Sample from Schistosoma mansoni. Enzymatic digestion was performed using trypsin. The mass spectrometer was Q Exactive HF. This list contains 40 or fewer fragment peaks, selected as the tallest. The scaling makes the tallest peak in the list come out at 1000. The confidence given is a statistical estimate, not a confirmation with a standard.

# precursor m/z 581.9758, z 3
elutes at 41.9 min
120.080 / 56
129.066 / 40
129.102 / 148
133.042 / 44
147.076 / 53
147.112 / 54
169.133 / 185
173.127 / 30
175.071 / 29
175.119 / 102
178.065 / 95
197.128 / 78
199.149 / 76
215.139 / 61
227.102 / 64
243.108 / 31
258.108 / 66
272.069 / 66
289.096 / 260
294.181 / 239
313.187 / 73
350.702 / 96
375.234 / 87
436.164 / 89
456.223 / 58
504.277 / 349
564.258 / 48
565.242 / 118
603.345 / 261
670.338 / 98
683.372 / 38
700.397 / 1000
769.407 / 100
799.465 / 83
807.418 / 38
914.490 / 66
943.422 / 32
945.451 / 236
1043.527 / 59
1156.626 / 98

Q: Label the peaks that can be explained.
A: 147.076 = a2, 169.133 = internal VP-28, 175.071 = b2, 175.119 = y1, 197.128 = internal VP, 258.108 = b3-18, 313.187 = internal PSK, 350.702 = y6(2+), 375.234 = y3, 504.277 = y4, 603.345 = y5, 670.338 = internal PSKLED, 683.372 = b7-18, 700.397 = y6, 799.465 = y7, 914.490 = y8, 945.451 = b9, 1043.527 = y9, 1156.626 = y10

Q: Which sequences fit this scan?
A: SSTPSKLEDVPVESIR
Probability: 0.99

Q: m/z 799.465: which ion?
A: The peak at m/z 799.465 is the ion y7, which here means the last 7 residues (VPVESIR), charge 1+.

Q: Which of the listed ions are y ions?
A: y1, y3, y4, y5, y6, y7, y8, y9 and y10.

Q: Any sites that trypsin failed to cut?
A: 1: after K6.